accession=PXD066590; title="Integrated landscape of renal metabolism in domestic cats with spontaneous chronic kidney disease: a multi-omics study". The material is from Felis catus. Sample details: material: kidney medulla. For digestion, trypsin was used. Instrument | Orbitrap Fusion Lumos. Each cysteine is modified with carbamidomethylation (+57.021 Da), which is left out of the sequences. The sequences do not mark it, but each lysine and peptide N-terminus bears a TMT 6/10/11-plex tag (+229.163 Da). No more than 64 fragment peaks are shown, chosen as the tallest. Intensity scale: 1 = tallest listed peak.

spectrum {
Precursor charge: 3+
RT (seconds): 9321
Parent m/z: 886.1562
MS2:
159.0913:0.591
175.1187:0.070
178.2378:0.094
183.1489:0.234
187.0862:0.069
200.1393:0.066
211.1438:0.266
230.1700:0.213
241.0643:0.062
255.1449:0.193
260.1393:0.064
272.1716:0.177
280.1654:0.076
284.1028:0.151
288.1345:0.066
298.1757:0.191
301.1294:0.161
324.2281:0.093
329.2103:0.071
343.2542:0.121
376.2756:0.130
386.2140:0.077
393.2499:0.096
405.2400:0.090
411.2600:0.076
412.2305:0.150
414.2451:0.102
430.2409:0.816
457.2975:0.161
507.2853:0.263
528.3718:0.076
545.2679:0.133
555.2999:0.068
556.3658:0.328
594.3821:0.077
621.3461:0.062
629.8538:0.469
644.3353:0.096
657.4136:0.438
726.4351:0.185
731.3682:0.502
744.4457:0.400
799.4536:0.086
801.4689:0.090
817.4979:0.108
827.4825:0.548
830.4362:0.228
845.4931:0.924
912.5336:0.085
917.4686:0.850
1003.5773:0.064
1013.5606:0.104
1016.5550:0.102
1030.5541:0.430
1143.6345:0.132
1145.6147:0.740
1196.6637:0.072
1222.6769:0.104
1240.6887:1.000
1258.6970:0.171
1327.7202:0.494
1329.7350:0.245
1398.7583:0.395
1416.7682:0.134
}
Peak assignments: 159.09 (Imm-W), 175.12 (y1), 183.15 (PL-CO internal), 211.14 (PL internal), 230.17 (whole tag), 255.14 (y2-NH3), 260.14 (TW-CO internal), 272.17 (y2), 280.17 (SPL-H2O internal), 288.13 (TW internal), 298.18 (SPL internal), 301.13 (WN internal), 324.23 (PLL internal), 343.25 (b1), 411.26 (SPLL internal), 412.23 (y4-H2O), 430.24 (y4), 457.30 (b2), 528.37 (a3), 545.27 (y5), 556.37 (b3), 644.34 (y6), 657.41 (b4), 726.44 (b5-H2O), 731.37 (y7), 744.45 (b5), 817.50 (a6), 827.48 (b6-H2O), 830.44 (y8), 845.49 (b6), 917.47 (y9), 1013.56 (b7-H2O), 1030.55 (y10), 1143.63 (y11), 1145.61 (b8), 1222.68 (y12-H2O), 1240.69 (y12), 1258.70 (b9), 1327.72 (y13), 1329.74 (b10), 1398.76 (y14), 1416.77 (b11)
Plausible peptides: {"LNVTSTWNLASPLLSVSVDGTPR": 0.99}
Elemental formula: C115[13C]4H195N30[15N]O37
Precursor mass error: +1.2 ppm
Intensity explained: 84%
Source protein: Propionyl-CoA carboxylase alpha chain, mitochondrial (PCCA, A0ABI7WMW2)
Residues: 621-643
Residues whose order the peaks leave open: W7-N8, G20-T21